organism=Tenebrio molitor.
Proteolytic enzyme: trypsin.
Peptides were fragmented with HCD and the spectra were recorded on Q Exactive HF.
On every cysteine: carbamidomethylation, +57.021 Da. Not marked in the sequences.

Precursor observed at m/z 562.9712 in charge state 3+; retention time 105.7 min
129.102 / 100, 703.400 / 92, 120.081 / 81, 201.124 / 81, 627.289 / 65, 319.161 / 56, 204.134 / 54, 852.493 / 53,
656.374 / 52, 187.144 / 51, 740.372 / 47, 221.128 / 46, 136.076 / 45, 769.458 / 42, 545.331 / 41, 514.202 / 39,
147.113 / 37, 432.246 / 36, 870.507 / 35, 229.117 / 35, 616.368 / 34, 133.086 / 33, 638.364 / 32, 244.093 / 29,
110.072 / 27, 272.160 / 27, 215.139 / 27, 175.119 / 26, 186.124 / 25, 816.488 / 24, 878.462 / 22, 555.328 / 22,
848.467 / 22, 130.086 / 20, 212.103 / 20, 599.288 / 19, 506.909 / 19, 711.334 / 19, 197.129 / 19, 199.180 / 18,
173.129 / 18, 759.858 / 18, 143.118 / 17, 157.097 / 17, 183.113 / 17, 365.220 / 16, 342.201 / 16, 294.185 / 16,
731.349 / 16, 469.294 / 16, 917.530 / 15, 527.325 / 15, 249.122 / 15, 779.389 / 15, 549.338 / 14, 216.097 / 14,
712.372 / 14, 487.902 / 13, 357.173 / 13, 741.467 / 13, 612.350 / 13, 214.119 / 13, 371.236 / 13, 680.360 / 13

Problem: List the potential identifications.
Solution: HGGFDLLVNNAAIAFK [0.99]

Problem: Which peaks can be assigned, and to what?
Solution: imm. H (110.072), imm. F (120.081), y1-H2O (129.102), y1-NH3 (130.086), y1 (147.113), y3++ (183.113), y2 (294.185), int(DLL) (342.201), y3 (365.220), b5 (514.202), y5 (549.338), b6 (627.289), b7 (740.372), y8 (848.467)
Another precursor seems to contribute: LREGVTLTLSALIDGK (3+), giving y2 (204.134), y3 (319.161), y4 (432.246), y5 (545.331), b5 (555.328), y6 (616.368), b6 (656.374), y7 (703.400), b7 (769.458), y8 (816.488), b8 (870.507), y9 (917.530)